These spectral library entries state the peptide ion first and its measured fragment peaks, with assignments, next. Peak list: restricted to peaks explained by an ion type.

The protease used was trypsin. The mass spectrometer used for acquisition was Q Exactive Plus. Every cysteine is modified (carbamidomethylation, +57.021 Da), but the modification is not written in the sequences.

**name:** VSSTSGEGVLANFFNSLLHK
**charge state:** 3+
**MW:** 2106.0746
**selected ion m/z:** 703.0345
m/z|I|Ion
159.112|636|a2
169.097|99|b2-H2O
187.107|660|b2
256.127|147|b3-H2O
284.172|428|y2
315.163|107|int NSL
397.254|222|y3
597.370|139|y5
652.360|147|y11²⁺
711.414|550|y6
823.445|206|y15²⁺
858.481|648|y7
866.948|219|y16²⁺
960.996|176|y18²⁺
1004.501|182|y19²⁺
1005.541|546|y8
1119.585|967|y9
1190.628|1000|y10
1303.724|860|y11
Posterior probability: 99%